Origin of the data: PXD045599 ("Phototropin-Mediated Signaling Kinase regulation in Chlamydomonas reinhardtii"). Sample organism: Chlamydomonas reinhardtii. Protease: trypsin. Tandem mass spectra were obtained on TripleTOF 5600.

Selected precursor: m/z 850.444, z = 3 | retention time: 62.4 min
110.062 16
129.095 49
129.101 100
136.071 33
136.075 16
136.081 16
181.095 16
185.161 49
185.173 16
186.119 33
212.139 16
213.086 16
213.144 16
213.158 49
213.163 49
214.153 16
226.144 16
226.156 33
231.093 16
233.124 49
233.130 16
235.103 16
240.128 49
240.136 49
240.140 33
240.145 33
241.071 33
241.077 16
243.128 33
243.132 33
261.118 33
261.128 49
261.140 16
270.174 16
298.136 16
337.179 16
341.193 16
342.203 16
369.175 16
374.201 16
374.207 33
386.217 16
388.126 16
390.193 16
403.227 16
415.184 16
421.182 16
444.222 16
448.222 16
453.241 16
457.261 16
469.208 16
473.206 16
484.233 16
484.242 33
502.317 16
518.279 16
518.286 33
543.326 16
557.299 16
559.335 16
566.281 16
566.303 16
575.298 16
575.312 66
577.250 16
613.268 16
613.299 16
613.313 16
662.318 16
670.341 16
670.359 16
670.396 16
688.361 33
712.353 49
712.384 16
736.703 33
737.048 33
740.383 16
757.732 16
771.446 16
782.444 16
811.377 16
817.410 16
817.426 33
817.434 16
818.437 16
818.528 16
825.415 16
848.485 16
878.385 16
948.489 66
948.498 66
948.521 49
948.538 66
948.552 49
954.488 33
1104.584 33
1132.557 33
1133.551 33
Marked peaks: 261.140 is y2 +EL, 390.193 is y3 +E, 518.279 is y4 +K, 575.298 is y5 +G, 948.498 is y8 +PYI, 736.703 is y18³⁺, 817.410 is y20³⁺ +LE, 213.158 is b2 +VL, 342.203 is b3 +E, 825.415 is b7, 954.488 is b8 +E, 243.132 is y2-H2O, 557.299 is y5-H2O, 740.383 is y12-NH3²⁺, 185.161 is a2, 136.075 is Imm-Y
Rank 1: VLEPKEEEVYQEKPYIGKEEL - 90%
Calculated monoisotopic mass: 2548.2949 Da; Intensity explained: 16%; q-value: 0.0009; Protein match: 40S ribosomal protein S3 (CHLRE_02g102250v5, A0A2K3E2C7); Protein positions: 167-187; Organism: Chlamydomonas reinhardtii; Measured neutral mass: 2548.310 Da